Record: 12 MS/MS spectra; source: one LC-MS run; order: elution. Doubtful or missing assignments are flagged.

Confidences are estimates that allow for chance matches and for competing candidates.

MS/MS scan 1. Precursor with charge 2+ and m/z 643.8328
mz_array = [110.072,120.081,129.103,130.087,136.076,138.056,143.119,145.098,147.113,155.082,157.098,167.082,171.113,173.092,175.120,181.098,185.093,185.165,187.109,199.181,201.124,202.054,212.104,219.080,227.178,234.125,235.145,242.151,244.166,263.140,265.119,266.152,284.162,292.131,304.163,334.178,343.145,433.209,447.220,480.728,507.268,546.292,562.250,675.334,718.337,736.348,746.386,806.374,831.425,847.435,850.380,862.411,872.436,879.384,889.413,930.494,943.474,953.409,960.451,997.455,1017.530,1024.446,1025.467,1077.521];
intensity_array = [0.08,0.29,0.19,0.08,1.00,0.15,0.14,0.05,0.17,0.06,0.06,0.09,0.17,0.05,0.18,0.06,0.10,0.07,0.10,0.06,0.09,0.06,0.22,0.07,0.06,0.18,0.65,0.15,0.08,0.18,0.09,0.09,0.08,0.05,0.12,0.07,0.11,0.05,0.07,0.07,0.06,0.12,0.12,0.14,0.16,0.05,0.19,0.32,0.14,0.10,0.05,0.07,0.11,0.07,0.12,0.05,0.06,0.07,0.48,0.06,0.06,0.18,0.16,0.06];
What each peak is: y1-H2O at 129.10, y1-NH3 at 130.09, a2 at 145.10, y1 at 147.11, b2-H2O at 155.08, b2 at 173.09, a3 at 242.15, y4 at 447.22, y5 at 562.25, y7 at 718.34, y8 at 831.43, y9 at 930.49, y10 at 1017.53
Peptide matches:
#1 ATPSVLGVN(+0.98)GENK [85%]
Mods: deamidation on N9

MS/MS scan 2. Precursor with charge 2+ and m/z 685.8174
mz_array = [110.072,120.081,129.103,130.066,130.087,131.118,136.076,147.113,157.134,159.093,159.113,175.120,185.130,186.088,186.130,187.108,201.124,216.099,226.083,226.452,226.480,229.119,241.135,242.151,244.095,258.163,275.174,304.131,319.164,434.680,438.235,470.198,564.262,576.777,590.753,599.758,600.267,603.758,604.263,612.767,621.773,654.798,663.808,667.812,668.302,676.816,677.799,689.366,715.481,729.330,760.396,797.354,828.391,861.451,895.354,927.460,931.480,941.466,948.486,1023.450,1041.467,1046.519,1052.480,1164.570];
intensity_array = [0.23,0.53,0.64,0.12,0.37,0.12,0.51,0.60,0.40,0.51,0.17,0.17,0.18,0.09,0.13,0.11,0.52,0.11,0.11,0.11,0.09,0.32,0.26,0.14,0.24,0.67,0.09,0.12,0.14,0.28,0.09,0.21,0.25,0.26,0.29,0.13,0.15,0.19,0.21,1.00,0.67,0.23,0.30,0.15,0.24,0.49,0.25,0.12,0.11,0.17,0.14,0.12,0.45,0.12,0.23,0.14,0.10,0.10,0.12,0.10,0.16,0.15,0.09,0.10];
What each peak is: nothing assigned
Peptide matches: unassigned

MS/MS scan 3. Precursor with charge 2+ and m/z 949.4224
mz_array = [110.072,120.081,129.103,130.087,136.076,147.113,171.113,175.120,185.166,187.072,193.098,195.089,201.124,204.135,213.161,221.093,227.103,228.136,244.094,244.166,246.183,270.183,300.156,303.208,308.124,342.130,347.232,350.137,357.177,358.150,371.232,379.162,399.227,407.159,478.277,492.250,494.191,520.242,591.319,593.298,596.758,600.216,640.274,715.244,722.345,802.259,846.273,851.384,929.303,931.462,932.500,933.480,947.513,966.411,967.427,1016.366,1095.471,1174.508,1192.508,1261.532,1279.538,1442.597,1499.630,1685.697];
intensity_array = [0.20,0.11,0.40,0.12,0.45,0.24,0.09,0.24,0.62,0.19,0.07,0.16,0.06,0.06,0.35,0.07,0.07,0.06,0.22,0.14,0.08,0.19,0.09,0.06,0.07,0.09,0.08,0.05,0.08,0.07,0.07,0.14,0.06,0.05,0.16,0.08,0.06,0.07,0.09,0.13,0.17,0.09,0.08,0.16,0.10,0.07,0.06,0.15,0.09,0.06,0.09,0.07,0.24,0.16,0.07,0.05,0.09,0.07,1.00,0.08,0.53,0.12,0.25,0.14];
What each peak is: nothing assigned
Peptide matches: unidentified

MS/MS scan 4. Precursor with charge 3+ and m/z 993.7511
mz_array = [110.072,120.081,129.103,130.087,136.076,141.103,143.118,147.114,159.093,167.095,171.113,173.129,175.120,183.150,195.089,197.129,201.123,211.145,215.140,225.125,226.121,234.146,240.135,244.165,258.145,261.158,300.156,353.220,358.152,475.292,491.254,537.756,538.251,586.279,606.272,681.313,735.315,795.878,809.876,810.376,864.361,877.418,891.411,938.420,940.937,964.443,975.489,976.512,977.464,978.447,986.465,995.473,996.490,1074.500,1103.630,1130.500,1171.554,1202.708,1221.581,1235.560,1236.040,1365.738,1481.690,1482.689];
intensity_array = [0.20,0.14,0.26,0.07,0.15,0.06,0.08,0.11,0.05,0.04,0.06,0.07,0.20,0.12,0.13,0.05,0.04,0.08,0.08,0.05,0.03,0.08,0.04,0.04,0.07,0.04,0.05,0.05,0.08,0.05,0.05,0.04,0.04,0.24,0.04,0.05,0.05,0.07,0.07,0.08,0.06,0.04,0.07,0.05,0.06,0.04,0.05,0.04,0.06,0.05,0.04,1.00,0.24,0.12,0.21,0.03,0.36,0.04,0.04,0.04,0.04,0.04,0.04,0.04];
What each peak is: y1-H2O at 129.10, y1-NH3 at 130.09, a2 at 143.12, y1 at 147.11, b2 at 171.11, y2 at 234.15, b3-H2O at 240.14, b3 at 258.15, b4-H2O at 353.22, y5 at 491.25, y10(2+) at 537.76, y11(2+) at 586.28, y6 at 606.27, internal PPLEED at 681.31, y7 at 735.32, y8 at 864.36, y10 at 1074.50, b11 at 1130.50, y11 at 1171.55
Peptide matches:
#1 GLSIDEDEEAAEADTDM(+15.99)PPLEEDAGESK [90%]
Mods: oxidation on M17

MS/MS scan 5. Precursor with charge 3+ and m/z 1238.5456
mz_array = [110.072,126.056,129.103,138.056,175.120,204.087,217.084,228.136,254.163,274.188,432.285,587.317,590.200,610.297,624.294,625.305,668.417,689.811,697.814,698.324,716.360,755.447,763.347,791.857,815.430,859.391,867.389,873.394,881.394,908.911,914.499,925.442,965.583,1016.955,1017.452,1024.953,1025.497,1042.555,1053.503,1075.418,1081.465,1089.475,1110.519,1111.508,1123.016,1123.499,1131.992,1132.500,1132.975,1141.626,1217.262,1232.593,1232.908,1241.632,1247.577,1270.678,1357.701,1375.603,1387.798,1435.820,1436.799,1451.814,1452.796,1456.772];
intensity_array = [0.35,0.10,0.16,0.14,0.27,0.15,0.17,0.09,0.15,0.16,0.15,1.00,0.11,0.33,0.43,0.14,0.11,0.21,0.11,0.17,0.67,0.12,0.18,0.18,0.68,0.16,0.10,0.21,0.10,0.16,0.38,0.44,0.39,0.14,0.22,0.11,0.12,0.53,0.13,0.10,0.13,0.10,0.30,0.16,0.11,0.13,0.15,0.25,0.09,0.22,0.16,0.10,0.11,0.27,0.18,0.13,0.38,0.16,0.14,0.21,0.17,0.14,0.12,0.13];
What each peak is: y1 at 175.12, b2 at 217.08, y2 at 274.19, y5 at 587.32, b5 at 590.20, y6 at 716.36, y7 at 815.43, y8 at 914.50, y9 at 1042.56, b10-H2O at 1075.42, y10 at 1141.63, y11 at 1270.68, y12 at 1357.70, y13 at 1456.77
Peptide matches:
#1 SEEDESETSVQTSTESDAGSAEVSEVQVVEPSEVR picked at isotope +1 [65%]
#2 SEEDESETSVQ(+0.98)TSTESDAGSAEVSEVQVVEPSEVR [25%]

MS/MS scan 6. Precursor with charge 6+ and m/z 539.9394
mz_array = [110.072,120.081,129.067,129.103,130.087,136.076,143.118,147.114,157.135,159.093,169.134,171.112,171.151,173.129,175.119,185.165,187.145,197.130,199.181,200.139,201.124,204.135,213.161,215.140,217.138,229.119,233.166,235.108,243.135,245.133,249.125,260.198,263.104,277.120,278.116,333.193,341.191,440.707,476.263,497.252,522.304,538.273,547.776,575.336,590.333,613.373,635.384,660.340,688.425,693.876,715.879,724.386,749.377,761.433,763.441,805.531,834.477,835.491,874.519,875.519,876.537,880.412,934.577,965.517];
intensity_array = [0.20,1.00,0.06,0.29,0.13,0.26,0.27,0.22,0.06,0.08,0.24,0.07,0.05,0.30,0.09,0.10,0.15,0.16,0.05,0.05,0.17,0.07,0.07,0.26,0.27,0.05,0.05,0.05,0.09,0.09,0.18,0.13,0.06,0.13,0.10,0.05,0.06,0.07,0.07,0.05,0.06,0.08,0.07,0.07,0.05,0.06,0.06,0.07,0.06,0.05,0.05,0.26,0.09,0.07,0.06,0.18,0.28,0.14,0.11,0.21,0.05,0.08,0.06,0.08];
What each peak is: immonium H at 110.07, immonium F at 120.08, y1-H2O at 129.10, y1-NH3 at 130.09, y1 at 147.11, y2 at 204.14, a2 at 215.14, b2 at 243.14, y3 at 341.19, y8(2+) at 440.71, y9(2+) at 497.25, y10(2+) at 547.78, y7 at 749.38, y8 at 880.41
Peptide matches:
#1 EIFDEDDLDKLQDRPPVITIMGHVDHGK picked at isotope +2 [85%]
Mods: none

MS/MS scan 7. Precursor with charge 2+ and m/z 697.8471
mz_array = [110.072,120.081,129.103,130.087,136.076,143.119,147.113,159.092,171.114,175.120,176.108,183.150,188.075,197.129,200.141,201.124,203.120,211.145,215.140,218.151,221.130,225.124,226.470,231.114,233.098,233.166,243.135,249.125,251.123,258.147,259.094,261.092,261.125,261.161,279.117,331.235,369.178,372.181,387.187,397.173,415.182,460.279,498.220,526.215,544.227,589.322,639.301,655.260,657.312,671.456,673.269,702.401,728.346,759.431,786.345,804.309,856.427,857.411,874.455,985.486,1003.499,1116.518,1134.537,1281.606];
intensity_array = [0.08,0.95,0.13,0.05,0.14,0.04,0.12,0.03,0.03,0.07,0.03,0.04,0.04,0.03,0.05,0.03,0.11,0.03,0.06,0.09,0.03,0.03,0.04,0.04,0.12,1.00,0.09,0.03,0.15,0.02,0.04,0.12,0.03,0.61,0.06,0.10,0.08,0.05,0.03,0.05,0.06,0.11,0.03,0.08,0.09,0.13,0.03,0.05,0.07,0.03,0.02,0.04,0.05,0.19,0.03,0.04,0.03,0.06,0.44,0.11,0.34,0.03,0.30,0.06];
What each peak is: immonium F at 120.08, y1-H2O at 129.10, y1-NH3 at 130.09, internal GI-CO at 143.12, y1 at 147.11, internal GI at 171.11, y2-H2O at 200.14, y2-NH3 at 201.12, internal IE-CO at 215.14, y2 at 218.15, internal IE-H2O at 225.12, internal ME-CO at 233.10, a2 at 233.17, internal IE at 243.14, internal FM-CO at 251.12, internal EE at 259.09, internal ME at 261.09, b2 at 261.16, internal FM at 279.12, y3 at 331.24, internal IEE at 372.18, internal EN(+0.98)GI at 415.18, y4 at 460.28, y5 at 589.32, y6 at 702.40, y7 at 759.43, y8 at 874.46, y9-H2O at 985.49, y9 at 1003.50, y10 at 1134.54, y11 at 1281.61
Peptide matches:
#1 LFMEN(+0.98)GIEELAK [99%]
Mods: deamidation on N5

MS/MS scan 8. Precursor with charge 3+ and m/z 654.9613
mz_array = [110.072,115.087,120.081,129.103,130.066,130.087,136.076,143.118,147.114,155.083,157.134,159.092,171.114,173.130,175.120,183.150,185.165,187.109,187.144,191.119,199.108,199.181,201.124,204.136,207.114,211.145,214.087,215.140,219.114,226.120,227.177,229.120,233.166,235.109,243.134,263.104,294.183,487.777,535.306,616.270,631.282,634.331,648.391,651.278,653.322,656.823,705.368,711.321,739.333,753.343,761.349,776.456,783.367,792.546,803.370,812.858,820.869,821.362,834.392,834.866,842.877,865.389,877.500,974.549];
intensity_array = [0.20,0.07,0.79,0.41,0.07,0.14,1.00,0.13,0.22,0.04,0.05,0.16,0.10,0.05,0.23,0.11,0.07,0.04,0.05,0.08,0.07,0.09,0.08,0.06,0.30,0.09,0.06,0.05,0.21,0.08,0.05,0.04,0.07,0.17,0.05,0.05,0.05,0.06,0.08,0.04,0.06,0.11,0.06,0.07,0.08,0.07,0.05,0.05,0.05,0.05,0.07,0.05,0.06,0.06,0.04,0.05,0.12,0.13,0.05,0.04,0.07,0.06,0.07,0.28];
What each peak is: immonium F at 120.08, immonium Y at 136.08, y1 at 175.12, a2 at 207.11, b2 at 235.11, y15(3+) at 631.28, y5 at 634.33, y6 at 705.37, y13(2+) at 783.37
Peptide matches:
#1 AYYTFEFVAQAPNFTR and a calcium ion in place of two protons (+37.947 Da), position not fixed by the fragments [40%]

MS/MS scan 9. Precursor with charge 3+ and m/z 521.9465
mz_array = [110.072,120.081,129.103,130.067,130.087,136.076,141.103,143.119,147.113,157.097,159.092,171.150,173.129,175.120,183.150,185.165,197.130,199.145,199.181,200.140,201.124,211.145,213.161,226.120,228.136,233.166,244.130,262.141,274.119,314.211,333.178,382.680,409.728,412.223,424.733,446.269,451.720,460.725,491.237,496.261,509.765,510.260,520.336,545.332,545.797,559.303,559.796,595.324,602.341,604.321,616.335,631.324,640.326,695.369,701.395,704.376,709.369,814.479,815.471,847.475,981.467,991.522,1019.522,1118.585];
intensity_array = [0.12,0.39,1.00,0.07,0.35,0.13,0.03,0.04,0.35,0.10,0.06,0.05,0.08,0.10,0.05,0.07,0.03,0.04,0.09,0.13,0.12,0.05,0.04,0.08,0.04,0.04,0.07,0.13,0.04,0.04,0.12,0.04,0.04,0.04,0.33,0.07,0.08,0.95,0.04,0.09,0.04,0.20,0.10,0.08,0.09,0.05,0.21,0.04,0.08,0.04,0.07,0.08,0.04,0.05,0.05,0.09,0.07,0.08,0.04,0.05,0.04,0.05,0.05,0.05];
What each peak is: a2 at 129.10, y1-NH3 at 130.09, y1 at 147.11, b2 at 157.10, b3-H2O at 226.12, b3 at 244.13, y2 at 262.14, internal SLL at 314.21, y3 at 333.18, y4 at 446.27, y9(2+) at 491.24, y5 at 545.33, y11-H2O(2+) at 595.32, y11(2+) at 604.32, y13-H2O(2+) at 695.37, y13(2+) at 704.38, y9 at 981.47, a10 at 991.52, b10 at 1019.52, b11 at 1118.59
Peptide matches:
#1 GVSLLLPSDVVIADK, carrying a calcium ion in place of two protons (+37.947 Da) at an undetermined site [90%]

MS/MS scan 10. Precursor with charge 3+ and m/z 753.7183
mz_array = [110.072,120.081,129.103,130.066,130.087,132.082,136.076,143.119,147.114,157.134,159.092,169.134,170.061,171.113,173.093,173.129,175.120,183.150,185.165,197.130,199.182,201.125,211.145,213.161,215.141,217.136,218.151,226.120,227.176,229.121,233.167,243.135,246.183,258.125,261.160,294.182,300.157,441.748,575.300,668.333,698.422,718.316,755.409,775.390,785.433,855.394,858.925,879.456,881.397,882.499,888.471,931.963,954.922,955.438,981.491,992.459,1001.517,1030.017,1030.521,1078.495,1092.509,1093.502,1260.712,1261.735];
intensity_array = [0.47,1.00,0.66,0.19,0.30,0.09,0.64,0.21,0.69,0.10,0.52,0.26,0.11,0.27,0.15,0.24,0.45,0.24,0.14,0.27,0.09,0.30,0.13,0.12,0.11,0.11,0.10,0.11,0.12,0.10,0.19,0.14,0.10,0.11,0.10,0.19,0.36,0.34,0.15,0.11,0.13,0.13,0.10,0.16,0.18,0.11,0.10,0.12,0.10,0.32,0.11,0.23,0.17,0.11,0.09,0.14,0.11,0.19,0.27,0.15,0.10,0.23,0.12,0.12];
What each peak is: immonium F at 120.08, immonium W at 159.09, a2 at 173.13, y1 at 175.12, b2 at 201.13, internal VPP at 294.18, y7(2+) at 441.75, y4 at 575.30, y6 at 785.43, y7 at 882.50, y17(2+) at 931.96, y18(2+) at 981.49, y19(2+) at 1030.02, y19(2+) isotope at 1030.52
Peptide matches:
#1 LSPVFTGGPGVDEVPPIWVDR plus a sodium ion in place of a proton (+21.982 Da), site not determined [40%]

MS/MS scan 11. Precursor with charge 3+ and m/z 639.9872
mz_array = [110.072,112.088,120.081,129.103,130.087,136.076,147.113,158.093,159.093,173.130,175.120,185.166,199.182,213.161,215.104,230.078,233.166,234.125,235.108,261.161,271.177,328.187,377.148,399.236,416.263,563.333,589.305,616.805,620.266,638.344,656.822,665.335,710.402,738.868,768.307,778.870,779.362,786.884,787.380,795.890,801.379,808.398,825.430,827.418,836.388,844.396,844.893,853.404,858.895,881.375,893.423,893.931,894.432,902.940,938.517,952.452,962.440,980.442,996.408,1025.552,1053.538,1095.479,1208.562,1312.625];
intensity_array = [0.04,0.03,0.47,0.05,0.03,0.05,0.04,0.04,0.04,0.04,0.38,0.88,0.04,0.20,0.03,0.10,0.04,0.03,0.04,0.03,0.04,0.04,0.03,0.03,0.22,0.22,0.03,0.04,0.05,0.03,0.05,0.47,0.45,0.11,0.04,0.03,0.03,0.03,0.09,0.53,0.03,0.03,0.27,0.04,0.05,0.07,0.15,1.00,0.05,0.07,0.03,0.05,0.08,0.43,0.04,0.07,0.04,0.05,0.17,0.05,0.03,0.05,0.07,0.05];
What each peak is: nothing assigned
Peptide matches: no reliable match

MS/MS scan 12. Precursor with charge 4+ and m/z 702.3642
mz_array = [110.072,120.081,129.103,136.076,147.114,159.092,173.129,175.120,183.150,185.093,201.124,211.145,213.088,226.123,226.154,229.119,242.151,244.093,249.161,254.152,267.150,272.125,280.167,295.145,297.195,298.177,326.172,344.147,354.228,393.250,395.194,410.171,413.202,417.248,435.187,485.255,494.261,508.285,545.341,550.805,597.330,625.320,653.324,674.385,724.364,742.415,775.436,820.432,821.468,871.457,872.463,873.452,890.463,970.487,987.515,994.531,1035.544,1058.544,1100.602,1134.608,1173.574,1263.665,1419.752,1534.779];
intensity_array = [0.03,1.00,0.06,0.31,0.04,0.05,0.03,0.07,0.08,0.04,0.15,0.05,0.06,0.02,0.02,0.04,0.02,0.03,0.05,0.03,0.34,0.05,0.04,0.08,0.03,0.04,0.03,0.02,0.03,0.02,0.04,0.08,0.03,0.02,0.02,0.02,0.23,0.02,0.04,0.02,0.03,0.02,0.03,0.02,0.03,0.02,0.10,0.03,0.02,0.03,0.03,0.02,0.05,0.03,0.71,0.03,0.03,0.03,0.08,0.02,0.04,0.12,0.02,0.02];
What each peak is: immonium F at 120.08, immonium Y at 136.08, internal LS-CO at 173.13, y1 at 175.12, internal PL-CO at 183.15, internal DP-CO at 185.09, internal LS at 201.12, internal PL at 211.15, internal DP at 213.09, internal LQ at 242.15, internal QD at 244.09, internal GT(-18.01)L at 254.15, a2 at 267.15, internal DGV at 272.13, internal PLS-H2O at 280.17, b2 at 295.15, internal PLS at 298.18, internal DPL at 326.17, b3 at 410.17, internal DPLS at 413.20, y3 at 417.25, internal DGVY at 435.19, y8-H2O(2+) at 485.26, y8(2+) at 494.26, y4 at 545.34, y9(2+) at 550.81, y5 at 674.39, y6 at 775.44, b7 at 820.43, b8-H2O at 873.45, y7 at 890.46, y8-NH3 at 970.49, y8 at 987.52, y9 at 1100.60, y10 at 1263.67, y12 at 1419.75, y13 at 1534.78
Peptide matches:
#1 FFDPLSLAGT(-18.01)LQDGVYIPDTEKLER [60%]
#2 FFDPLS(-18.01)LAGTLQDGVYIPDTEKLER [15%]
#3 FFDPLSLAGTLQD(-18.01)GVYIPDTEKLER [5%]

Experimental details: The peptides result from digestion with trypsin. Precursors were fragmented using HCD.